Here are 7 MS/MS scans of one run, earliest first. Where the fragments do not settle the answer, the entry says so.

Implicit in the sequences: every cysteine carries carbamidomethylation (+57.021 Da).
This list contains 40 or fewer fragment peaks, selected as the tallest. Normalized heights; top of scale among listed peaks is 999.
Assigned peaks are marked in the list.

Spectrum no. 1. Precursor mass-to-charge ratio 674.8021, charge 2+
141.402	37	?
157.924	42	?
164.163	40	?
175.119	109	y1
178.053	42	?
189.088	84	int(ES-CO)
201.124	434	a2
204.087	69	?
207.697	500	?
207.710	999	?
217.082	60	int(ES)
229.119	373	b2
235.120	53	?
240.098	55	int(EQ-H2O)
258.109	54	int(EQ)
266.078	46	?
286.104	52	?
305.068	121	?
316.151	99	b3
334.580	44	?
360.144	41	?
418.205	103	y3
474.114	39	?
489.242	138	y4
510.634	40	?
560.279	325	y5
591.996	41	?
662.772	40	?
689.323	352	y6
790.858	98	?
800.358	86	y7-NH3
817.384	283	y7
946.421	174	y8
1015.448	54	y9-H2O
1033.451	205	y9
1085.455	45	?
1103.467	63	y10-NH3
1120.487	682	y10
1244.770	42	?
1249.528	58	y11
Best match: VESSEQEAANER (favoured)

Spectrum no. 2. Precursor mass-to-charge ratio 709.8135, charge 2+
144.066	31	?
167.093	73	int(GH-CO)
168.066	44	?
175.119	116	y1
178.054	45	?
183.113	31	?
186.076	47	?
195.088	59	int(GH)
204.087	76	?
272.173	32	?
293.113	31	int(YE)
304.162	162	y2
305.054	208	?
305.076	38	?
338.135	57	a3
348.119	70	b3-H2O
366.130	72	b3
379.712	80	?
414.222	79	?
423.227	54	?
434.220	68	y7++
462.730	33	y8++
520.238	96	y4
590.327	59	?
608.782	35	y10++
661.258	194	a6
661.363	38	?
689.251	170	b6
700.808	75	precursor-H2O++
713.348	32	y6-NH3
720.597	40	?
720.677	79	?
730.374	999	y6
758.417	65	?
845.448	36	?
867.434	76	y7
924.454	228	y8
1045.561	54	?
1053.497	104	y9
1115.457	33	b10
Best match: [Formyl]-SSYEGHPLSEER (favoured); alternatively S[Formyl]SYEGHPLSEER (outside chance); alternatively SS[Formyl]YEGHPLSEER (outside chance)
These differ only in where the modification sits.
Organism: Mus musculus

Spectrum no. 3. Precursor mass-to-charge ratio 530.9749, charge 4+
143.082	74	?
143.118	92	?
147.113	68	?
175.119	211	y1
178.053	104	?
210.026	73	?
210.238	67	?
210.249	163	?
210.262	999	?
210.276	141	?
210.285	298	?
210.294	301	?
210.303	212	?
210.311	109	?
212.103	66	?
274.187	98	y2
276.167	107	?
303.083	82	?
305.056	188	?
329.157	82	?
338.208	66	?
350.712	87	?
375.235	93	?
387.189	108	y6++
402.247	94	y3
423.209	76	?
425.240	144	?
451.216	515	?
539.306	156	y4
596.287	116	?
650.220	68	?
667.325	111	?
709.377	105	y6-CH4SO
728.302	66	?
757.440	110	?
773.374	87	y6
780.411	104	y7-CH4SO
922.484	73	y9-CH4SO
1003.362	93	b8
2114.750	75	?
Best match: DCADHFEQMAAASM[Oxidation]HQVR selected as M+1 (probable)
Modifications: oxidation on M14; Calculated monoisotopic mass: 2118.8670 Da; Organism: Mus musculus; Order not shown by the fragments: D1-Q8, M9-A12, S13-M14

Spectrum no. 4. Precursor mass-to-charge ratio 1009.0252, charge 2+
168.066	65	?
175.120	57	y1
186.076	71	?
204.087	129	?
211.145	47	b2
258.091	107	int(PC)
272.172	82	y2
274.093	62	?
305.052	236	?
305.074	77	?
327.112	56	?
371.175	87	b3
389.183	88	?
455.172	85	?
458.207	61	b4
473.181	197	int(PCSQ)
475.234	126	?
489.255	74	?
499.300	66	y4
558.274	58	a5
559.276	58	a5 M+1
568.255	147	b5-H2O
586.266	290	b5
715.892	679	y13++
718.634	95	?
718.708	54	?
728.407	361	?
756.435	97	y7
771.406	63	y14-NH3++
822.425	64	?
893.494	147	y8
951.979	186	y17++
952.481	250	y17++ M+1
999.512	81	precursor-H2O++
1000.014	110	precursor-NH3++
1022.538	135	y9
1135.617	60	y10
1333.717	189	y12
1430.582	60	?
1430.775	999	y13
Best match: IPCSQPPTIEHGSINLPR selected as M+1 (secure)
Modifications: only the fixed ones; Calculated monoisotopic mass: 2015.0258 Da; Organism: Mus musculus; Order not shown by the fragments: P7-T8, G12-I14, N15-L16

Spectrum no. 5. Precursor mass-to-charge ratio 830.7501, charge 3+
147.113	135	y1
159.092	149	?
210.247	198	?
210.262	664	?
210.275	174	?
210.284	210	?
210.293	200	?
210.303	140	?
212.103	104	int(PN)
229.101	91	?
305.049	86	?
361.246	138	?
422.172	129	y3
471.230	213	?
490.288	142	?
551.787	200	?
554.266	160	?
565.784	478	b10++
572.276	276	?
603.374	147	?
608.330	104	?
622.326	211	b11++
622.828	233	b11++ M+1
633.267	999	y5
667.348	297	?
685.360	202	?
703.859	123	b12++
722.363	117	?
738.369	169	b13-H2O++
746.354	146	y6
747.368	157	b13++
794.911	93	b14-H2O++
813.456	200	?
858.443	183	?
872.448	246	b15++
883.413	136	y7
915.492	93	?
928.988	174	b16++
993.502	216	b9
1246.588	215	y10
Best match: LPDDRGPLEHLYSLHIPNCDK selected as M+1 (secure)
Modifications: only the fixed ones; Calculated monoisotopic mass: 2488.2169 Da; Organism: Mus musculus; Order not shown by the fragments: L1-E9, P17-N18, C19-D20

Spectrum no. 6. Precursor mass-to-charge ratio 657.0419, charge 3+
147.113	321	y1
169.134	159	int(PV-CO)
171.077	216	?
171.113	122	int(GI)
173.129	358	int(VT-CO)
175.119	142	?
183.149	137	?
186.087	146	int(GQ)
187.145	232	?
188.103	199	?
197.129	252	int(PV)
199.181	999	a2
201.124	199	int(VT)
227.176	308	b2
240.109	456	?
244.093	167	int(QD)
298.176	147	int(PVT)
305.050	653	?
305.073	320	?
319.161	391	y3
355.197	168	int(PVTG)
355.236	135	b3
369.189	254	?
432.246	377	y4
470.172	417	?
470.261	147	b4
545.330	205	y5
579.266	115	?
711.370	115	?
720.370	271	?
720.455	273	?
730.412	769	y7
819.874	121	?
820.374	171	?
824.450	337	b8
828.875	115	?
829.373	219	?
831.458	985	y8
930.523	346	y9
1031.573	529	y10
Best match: LIQDPVTGITVTGQIIGDK selected as M+1 (secure)
Modifications: none; Calculated monoisotopic mass: 1967.0939 Da; Organism: Mus musculus; Order not shown by the fragments: P5-G8, G13-Q14, G17-D18

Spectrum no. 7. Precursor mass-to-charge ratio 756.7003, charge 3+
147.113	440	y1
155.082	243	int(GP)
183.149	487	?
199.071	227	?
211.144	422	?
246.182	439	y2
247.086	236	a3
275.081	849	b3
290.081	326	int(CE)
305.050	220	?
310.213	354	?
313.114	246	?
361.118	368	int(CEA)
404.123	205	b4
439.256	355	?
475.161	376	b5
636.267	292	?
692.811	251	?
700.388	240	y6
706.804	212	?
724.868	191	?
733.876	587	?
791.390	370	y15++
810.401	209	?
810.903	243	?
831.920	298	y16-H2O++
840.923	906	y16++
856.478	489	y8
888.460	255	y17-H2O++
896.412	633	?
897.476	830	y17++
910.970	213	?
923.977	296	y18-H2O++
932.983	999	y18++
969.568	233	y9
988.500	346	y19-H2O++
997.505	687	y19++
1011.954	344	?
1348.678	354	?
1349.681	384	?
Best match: GGCEAIVDTGTSLLVGPVEEVK with a potassium ion in place of a proton (+37.956 Da) (unlocalised) (uncertain)

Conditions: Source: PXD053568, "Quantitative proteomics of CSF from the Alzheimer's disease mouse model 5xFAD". The biological source of the sample is Mus musculus. The study tests how amyloid pathology in the 5xFAD Alzheimer's disease mouse model changes the cerebrospinal fluid proteome, using an improved CSF collection method. CSF from 7-month-old 5xFAD mice and wild-type littermates (n = 5 each) was analysed by label-free LC-MS/MS with both data-dependent and data-independent acquisition. Proteins were digested with trypsin. Spectra were acquired by HCD fragmentation; the instrument was Q Exactive HF.